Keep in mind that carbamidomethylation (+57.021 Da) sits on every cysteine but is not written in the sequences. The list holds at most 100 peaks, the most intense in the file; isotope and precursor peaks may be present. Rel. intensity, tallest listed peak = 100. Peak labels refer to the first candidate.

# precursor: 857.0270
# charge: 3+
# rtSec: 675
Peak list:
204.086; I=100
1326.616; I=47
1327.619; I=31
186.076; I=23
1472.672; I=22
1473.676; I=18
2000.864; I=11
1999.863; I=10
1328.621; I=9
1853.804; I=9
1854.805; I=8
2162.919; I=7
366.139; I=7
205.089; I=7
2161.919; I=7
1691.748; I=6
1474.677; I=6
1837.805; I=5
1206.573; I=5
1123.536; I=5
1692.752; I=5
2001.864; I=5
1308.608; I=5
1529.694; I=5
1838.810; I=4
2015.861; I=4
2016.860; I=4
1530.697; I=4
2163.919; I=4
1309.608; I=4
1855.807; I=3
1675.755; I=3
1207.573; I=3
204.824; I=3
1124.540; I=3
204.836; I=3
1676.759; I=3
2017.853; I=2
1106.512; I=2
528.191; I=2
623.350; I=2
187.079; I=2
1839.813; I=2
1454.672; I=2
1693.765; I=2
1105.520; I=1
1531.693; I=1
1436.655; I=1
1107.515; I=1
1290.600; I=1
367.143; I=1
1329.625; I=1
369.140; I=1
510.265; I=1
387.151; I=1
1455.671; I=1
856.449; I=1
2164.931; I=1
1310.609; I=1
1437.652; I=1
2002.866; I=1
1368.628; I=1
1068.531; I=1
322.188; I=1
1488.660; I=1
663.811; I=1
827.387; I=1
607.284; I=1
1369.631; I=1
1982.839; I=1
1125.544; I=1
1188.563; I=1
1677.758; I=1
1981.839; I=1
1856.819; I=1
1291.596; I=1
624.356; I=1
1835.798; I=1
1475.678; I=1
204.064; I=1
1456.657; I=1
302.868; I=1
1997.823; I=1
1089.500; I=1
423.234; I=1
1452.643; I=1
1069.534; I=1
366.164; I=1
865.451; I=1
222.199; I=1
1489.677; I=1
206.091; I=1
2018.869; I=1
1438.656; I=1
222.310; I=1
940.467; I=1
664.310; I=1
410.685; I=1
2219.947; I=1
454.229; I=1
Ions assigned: 510.265 y4, 387.151 b3 +EEQ, 369.140 b3-H2O, 186.076 ox HexNAc-H2O, 204.086 ox HexNAc, 366.139 ox HexHexNAc, 528.191 ox Hex2HexNAc, 1123.536 Y0, 1326.616 Y1, 1472.672 Y1+Fuc, 1529.694 Y2, 1675.755 Y2+Fuc, 1691.748 Y3, 1853.804 Y4, 2015.861 Y5, 187.079 ox HexNAc-H2O 13C, 205.089 ox HexNAc 13C, 206.091 ox HexNAc 13C2, 367.143 ox HexHexNAc 13C, 1124.540 Y0 13C, 1125.544 Y0 13C2, 1327.619 Y1 13C, 1328.621 Y1 13C2, 1329.625 Y1 13C3, 1473.676 Y1+Fuc 13C, 1474.677 Y1+Fuc 13C2, 1475.678 Y1+Fuc 13C3, 1530.697 Y2 13C, 1531.693 Y2 13C2, 1676.759 Y2+Fuc 13C, 1677.758 Y2+Fuc 13C2, 1692.752 Y3 13C, 1693.765 Y3 13C2, 1854.805 Y4 13C, 1855.807 Y4 13C2, 1856.819 Y4 13C3, 2016.860 Y5 13C, 2017.853 Y5 13C2, 2018.869 Y5 13C3
Possible peptides:
1) EEQIN(+1444.53)STFR selected as M+1, probability 90%
Molecular formula: C103H166N18O57 | Observed mass: 2568.059 Da (M+1 peak)

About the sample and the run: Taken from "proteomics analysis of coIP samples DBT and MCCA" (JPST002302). The sample was taken from Mus musculus. The sample: treatment: anti-MCCA antibody pull-down. The peptides result from digestion with trypsin. Fragment spectra were generated by HCD and measured on Q Exactive.